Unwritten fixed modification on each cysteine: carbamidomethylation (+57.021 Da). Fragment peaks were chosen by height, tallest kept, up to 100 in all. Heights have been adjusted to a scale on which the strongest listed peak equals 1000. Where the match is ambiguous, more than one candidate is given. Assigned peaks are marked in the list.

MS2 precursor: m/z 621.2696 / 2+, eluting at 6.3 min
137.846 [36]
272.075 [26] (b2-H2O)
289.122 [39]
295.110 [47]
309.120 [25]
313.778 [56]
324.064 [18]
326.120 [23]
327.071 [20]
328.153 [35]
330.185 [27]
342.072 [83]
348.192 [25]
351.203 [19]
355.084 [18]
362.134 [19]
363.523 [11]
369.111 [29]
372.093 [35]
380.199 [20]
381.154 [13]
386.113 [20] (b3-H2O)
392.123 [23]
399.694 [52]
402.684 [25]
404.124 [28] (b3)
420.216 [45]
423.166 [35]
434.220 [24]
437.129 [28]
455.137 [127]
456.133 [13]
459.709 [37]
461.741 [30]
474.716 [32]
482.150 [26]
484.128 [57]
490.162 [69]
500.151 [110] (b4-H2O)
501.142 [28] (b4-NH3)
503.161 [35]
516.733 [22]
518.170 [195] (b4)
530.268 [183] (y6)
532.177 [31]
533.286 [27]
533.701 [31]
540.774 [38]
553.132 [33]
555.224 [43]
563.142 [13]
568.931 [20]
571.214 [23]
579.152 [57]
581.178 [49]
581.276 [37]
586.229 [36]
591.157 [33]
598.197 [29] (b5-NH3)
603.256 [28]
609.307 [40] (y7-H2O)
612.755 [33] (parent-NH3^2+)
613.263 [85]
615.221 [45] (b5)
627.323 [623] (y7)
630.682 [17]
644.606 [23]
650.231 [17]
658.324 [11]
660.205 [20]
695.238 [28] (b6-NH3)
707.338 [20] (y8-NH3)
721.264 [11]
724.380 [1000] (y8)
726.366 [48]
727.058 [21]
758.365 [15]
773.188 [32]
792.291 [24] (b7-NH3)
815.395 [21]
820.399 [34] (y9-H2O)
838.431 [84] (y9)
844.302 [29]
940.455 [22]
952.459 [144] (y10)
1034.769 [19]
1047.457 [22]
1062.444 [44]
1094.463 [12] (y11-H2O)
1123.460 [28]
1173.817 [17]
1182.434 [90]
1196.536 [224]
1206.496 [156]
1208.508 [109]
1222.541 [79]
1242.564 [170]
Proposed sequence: ECNNPPPSGGGR
Confidence: 0.90
Mods: only the fixed ones
Chemical formula: C48H76N18O19S
Calculated monoisotopic mass: 1240.5255 Da
Intensity explained: 47%
Bonds covered: 5 of 11
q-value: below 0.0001
Protein: Complement component C7 (C7, P10643)
Species: Homo sapiens
Precursor neutral mass: 1240.525 Da
Order taken from the database: E1-C2, P7-R12

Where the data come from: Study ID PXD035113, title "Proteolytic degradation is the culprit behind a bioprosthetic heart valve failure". The sample under study is from Homo sapiens. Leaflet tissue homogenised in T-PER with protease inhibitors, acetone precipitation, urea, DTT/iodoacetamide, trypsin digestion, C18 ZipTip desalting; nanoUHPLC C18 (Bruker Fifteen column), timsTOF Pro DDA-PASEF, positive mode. Protein digestion was performed with trypsin.